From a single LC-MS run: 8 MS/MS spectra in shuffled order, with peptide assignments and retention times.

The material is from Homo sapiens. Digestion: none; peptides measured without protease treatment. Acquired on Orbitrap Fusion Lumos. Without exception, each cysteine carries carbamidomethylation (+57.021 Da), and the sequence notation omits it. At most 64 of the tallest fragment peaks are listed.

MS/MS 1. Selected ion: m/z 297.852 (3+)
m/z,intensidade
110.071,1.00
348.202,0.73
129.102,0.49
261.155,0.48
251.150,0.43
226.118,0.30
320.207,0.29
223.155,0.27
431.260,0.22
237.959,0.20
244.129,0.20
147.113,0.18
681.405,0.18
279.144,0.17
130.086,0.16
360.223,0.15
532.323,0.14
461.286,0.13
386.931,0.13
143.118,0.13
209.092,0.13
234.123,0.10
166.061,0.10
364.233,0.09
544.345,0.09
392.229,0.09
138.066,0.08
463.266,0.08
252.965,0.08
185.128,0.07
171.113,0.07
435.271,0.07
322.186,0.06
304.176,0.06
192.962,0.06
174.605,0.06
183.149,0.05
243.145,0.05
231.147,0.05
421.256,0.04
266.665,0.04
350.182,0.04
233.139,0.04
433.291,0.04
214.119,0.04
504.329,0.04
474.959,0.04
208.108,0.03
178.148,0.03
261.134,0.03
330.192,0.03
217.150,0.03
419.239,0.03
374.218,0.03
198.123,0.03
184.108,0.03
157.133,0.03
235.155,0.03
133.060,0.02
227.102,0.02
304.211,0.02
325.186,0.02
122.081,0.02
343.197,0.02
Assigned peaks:
* 110.071 = imm(H)
* 348.202 = b_3
* 129.102 = y_1-H2O
* 261.155 = y_2
* 251.150 = internal LH
* 320.207 = a_3
* 223.155 = internal LH-CO
* 431.260 = y_4
* 244.129 = y_2-NH3
* 147.113 = y_1
* 681.405 = y_6
* 130.086 = y_1-NH3
* 360.223 = y_3
* 532.323 = b_5
* 461.286 = b_4
* 143.118 = internal AV-CO
* 364.233 = internal LHI
* 544.345 = y_5
* 185.128 = internal IA
* 171.113 = internal AV
* 435.271 = internal LHIA
* 322.186 = internal HIA
* 174.605 = b_3++
* 183.149 = a_2
* 243.145 = y_2-H2O
* 231.147 = b_4++
* 421.256 = internal HIAV
* 266.665 = b_5++
* 433.291 = a_4
* 214.119 = internal VN
* 504.329 = a_5
* 330.192 = b_3-H2O
* 157.133 = internal IA-CO
* 343.197 = y_3-NH3
Sequence: PLHIAVNK, secure
Recorded at 32.8 min

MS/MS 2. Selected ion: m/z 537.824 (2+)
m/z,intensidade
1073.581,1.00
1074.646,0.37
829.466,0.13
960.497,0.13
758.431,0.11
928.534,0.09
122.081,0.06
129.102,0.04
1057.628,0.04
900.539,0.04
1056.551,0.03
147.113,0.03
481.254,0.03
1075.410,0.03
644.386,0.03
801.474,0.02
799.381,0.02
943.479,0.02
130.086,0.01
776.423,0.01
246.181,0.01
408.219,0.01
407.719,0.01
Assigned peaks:
* 1074.646 = precursor
* 829.466 = b_7
* 758.431 = b_6
* 928.534 = b_8
* 129.102 = y_1-H2O
* 900.539 = a_8
* 147.113 = y_1
* 644.386 = b_5
* 801.474 = a_7
* 130.086 = y_1-NH3
* 246.181 = y_2
Sequence: RILFNNAVK, secure
Recorded at 38.4 min

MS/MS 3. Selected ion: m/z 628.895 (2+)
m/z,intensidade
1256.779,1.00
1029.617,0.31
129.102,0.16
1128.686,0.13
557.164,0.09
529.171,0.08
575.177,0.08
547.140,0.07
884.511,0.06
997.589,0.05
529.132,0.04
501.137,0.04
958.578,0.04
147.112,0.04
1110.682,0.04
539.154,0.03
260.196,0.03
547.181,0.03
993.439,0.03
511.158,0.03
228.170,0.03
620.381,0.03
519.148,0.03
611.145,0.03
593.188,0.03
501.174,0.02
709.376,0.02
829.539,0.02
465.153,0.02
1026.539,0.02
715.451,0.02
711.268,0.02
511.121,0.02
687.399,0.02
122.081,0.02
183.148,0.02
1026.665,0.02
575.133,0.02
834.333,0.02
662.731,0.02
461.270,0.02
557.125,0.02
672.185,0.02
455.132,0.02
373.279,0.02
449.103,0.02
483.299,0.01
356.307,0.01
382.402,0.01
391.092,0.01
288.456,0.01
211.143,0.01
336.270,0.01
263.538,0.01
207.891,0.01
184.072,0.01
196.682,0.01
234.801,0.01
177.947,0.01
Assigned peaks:
* 1256.779 = precursor
* 1029.617 = y_9
* 129.102 = y_1-H2O
* 1128.686 = y_10
* 884.511 = b_8
* 997.589 = b_9
* 958.578 = y_8
* 147.112 = y_1
* 1110.682 = b_10
* 260.196 = y_2
* 228.170 = b_2
* 620.381 = precursor-NH3++
* 829.539 = y_7
* 373.279 = y_3
* 211.143 = b_2-NH3
Sequence: KVAEITELILK, secure
Recorded at 64.1 min

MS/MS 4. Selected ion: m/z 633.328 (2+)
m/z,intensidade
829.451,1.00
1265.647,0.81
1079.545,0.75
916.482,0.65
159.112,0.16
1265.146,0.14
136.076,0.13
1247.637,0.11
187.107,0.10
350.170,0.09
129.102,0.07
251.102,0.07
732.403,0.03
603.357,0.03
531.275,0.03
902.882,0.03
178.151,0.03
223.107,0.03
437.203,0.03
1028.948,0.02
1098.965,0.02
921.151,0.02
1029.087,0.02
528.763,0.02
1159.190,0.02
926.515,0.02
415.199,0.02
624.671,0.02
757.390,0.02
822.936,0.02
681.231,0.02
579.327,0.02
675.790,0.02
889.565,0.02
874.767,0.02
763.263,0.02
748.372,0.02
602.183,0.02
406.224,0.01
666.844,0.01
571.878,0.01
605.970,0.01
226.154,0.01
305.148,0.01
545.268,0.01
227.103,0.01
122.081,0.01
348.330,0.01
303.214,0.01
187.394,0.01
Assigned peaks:
* 829.451 = y_7
* 1265.647 = precursor
* 1079.545 = y_9
* 916.482 = y_8
* 159.112 = a_2
* 136.076 = imm(Y)
* 187.107 = b_2
* 350.170 = b_3
* 129.102 = y_1-H2O
* 251.102 = internal YS
* 732.403 = y_6
* 603.357 = y_5
* 531.275 = y_9-H2O++
* 223.107 = internal YS-CO
* 437.203 = b_4
* 406.224 = y_7-H2O++
* 227.103 = internal PE
* 303.214 = y_2
Sequence: SVYSPESNVRK, secure
Recorded at 29.8 min

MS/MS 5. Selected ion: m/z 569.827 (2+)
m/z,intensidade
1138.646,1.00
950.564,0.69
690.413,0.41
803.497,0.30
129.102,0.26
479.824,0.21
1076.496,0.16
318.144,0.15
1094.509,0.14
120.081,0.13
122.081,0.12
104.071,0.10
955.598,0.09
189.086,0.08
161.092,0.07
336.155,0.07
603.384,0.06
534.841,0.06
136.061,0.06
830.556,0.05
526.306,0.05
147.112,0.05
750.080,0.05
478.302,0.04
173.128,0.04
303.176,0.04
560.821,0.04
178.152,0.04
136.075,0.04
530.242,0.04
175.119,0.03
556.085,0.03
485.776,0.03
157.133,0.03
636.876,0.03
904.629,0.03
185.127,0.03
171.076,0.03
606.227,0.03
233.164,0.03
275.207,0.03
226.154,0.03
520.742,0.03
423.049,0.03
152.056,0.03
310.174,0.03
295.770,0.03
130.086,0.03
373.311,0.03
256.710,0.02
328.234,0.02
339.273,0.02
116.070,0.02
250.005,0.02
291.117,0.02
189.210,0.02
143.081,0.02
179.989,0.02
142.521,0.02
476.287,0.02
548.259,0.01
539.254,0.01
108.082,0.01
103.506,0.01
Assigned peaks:
* 1138.646 = precursor
* 950.564 = y_8
* 690.413 = y_6
* 803.497 = y_7
* 129.102 = y_1-H2O
* 318.144 = b_3-H2O
* 120.081 = imm(F)
* 189.086 = b_2
* 161.092 = a_2
* 336.155 = b_3
* 603.384 = y_5
* 526.306 = y_9++
* 147.112 = y_1
* 560.821 = precursor-H2O++
* 171.076 = b_2-H2O
* 275.207 = y_2
* 130.086 = y_1-NH3
Sequence: STFLSNTLKK, secure
Recorded at 40.4 min

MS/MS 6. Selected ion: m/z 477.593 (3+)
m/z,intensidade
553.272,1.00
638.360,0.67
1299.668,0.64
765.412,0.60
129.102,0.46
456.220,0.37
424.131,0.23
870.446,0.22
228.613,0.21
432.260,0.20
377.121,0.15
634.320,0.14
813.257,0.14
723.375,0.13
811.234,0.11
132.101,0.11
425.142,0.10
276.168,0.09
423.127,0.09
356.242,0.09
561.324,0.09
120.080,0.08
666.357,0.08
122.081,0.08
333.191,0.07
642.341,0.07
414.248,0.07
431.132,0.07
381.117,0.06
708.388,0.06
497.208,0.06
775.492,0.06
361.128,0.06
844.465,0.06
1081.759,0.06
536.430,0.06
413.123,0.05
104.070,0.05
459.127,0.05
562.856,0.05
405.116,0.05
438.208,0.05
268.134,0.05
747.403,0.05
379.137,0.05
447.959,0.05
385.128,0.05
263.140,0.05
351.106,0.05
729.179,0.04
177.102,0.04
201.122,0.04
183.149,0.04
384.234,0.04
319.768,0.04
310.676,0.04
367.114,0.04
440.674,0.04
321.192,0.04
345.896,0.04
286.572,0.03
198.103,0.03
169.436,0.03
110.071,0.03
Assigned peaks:
* 553.272 = b_5
* 638.360 = a_6
* 1299.668 = b_12
* 765.412 = y_7
* 456.220 = b_4
* 870.446 = b_8
* 228.613 = b_4++
* 432.260 = internal GFKV
* 723.375 = b_7
* 132.101 = y_1
* 276.168 = internal FK
* 561.324 = y_5
* 120.080 = imm(F)
* 666.357 = b_6
* 333.191 = internal GFK
* 708.388 = y_6
* 438.208 = b_4-H2O
* 268.134 = b_5-H2O++
* 747.403 = y_7-H2O
Sequence: SPRDPLGFKVSDL, secure
Recorded at 65.6 min

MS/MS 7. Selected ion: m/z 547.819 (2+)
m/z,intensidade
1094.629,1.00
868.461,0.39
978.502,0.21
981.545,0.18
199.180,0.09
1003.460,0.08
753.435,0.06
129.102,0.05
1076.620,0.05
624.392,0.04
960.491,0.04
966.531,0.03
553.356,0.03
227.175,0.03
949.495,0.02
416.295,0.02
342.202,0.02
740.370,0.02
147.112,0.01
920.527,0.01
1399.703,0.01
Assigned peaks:
* 1094.629 = precursor
* 868.461 = y_7
* 981.545 = y_8
* 199.180 = a_2
* 753.435 = y_6
* 129.102 = y_1-H2O
* 624.392 = y_5
* 553.356 = y_4
* 227.175 = b_2
* 416.295 = y_3
* 342.202 = b_3
* 147.112 = y_1
Sequence: IIDEAHRLK, secure
Recorded at 28.5 min

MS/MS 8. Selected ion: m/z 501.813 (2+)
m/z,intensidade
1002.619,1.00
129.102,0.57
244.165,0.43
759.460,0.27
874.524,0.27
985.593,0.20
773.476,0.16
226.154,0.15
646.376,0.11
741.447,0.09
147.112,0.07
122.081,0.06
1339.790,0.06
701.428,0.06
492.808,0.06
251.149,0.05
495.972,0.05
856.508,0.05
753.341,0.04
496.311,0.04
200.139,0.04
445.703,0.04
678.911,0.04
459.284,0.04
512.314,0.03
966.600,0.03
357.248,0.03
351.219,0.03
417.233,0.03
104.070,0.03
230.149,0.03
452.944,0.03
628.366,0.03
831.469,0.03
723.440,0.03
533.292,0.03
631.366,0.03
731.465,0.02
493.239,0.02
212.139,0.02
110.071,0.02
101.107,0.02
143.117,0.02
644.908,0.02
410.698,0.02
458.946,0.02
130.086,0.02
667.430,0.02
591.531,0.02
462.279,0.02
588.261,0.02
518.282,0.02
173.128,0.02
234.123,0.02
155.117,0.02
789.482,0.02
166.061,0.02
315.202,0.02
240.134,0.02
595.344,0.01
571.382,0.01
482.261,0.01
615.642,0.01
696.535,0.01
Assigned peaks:
* 1002.619 = precursor
* 129.102 = y_1-H2O
* 244.165 = y_2
* 759.460 = b_7
* 874.524 = y_8
* 773.476 = y_7
* 226.154 = y_2-H2O
* 646.376 = b_6
* 741.447 = b_7-H2O
* 147.112 = y_1
* 492.808 = precursor-H2O++
* 856.508 = b_8
* 357.248 = y_3
* 417.233 = internal TTTI
* 230.149 = b_2
* 628.366 = b_6-H2O
* 533.292 = b_5
* 731.465 = a_7
* 212.139 = b_2-H2O
* 101.107 = a_1
* 130.086 = y_1-NH3
* 571.382 = y_5
Sequence: KTTTTIIPK, secure
Recorded at 30.9 min